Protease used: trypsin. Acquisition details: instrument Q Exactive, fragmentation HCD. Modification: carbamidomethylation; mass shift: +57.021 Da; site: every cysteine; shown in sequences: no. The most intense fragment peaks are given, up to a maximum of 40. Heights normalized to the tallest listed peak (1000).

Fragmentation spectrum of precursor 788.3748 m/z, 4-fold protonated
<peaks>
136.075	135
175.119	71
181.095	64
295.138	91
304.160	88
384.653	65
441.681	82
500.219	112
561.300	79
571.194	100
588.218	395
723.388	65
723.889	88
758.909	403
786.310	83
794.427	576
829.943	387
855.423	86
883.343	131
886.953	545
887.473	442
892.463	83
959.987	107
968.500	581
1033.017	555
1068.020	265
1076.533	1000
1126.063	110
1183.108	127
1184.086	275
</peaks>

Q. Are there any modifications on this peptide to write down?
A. No, none to report.

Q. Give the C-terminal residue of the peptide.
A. R, that is, arginine.

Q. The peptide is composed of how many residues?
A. Peptide length = 27 residues.

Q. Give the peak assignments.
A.
y1+ +R 175.119
y2+ +E 304.160
y4+ +KE 561.300
y11++ 723.388
y12++ +A 758.909
y13++ +A 794.427
y14++ +A 829.943
y15++ +N 886.953
y16++ +Y 968.500
y17++ +E 1033.017
y18++ +S 1076.533
y19++ +V 1126.063
y20++ +N 1183.108
b5+ 588.218
b7+ +PT 786.310
y16-NH3++ 959.987
y18-NH3++ 1068.020
b5-NH3+ 571.194
b8-NH3+ 883.343
imm. Y 136.075
y11++ isotope 723.889

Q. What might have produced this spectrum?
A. QGNCQPTNVSEYNAAALMELLREKEER
Match probability: 0.99

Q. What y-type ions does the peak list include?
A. y1, y2, y4, y11, y12, y13, y14, y15, y16, y17, y18, y19 and y20.

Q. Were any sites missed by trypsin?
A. The sequence shows 2: after R22 and K24.

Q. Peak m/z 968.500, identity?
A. m/z 968.500 is assigned as y16++, that is, the last 16 residues (YNAAALMELLREKEER), charge 2+.